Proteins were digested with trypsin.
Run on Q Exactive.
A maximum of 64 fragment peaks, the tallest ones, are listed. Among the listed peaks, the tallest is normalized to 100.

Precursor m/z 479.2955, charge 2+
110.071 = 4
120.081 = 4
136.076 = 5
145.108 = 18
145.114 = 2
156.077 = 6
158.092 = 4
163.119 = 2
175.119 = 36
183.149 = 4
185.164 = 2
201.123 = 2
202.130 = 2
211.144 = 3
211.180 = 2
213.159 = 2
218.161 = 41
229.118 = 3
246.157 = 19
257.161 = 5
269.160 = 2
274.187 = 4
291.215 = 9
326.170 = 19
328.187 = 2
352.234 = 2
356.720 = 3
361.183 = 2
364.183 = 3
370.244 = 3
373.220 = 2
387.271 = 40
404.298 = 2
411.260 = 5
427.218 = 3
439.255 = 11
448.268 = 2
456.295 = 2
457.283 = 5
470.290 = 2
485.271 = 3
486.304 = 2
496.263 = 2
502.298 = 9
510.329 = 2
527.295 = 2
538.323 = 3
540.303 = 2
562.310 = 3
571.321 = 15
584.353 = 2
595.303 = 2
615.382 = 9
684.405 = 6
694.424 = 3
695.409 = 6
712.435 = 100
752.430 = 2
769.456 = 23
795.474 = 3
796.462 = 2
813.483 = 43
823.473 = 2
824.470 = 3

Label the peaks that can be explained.
145.108 [whole tag], 158.092 [y1-NH3], 175.119 [y1], 183.149 [internal PL-CO], 185.164 [internal LV-CO], 201.123 [internal LD-CO], 211.144 [internal PL], 213.159 [internal LV], 218.161 [a1], 229.118 [internal LD], 246.157 [b1], 257.161 [y2-NH3], 274.187 [y2], 326.170 [internal PLD], 328.187 [internal DLV], 356.720 [y6++], 370.244 [y3-NH3], 387.271 [y3], 439.255 [internal PLDL], 456.295 [b3], 470.290 [precursor-H2O++], 485.271 [y4-NH3], 502.298 [y4], 538.323 [internal PLDLV], 571.321 [b4], 615.382 [y5], 684.405 [b5], 694.424 [y6-H2O], 695.409 [y6-NH3], 712.435 [y6]

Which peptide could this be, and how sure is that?
* (+144.10)-TPLDLVR - confident

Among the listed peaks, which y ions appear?
y1, y2, y3, y4, y5 and y6.

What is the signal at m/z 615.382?
The identity of the m/z 615.382 peak is y5: the last 5 residues (LDLVR), charge 1+.